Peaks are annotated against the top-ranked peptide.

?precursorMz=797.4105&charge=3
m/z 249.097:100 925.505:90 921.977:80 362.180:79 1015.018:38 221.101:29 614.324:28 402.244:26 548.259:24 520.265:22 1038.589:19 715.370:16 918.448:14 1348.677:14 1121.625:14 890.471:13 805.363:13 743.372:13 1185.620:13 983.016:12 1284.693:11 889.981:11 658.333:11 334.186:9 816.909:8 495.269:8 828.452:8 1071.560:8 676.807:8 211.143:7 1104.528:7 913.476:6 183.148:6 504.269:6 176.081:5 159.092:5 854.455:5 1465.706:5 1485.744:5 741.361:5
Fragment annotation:
- immonium W, 159.092
- PL-CO internal, 183.148
- PL internal, 211.143
- a2, 221.101
- b2, 249.097
- a3, 334.186
- b3, 362.180
- y4, 402.244
- PLFH internal, 495.269
- a4, 520.265
- b4, 548.259
- y6, 614.324
- PLFHY internal, 658.333
- b10^2, 676.807
- y7, 715.370
- b6-NH3, 741.361
- y13^2, 743.372
- PLFHYM[Oxidation] internal, 805.363
- y14^2, 816.909
- y8, 828.452
- y16-CH4SO^2, 889.981
- y16^2, 921.977
- y9, 925.505
- y17-CH4SO^2, 983.016
- y17^2, 1015.018
- y10, 1038.589
- y18^2, 1071.560
- y11-CH4SO, 1121.625
- y11, 1185.620
- y12-CH4SO, 1284.693
- y12, 1348.677
- b11, 1465.706
- y13, 1485.744
Best match: [Gln->pyro-Glu]-QHLWPLFHYM[Oxidation]LPLTPDLGGR, 99%
Mods: cyclisation to pyroglutamate on the N-terminus and oxidation on M10; Cleavages seen: 13 of 19; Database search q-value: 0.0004; Protein: Alpha,alpha-trehalose-phosphate synthase [UDP-forming] 5 (TPS5, O23617); Taxon: Arabidopsis thaliana

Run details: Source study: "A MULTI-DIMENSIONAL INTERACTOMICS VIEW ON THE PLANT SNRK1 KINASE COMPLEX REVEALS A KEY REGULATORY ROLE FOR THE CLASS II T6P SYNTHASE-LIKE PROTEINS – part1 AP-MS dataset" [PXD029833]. Source species: Arabidopsis thaliana. Digestion enzyme: trypsin.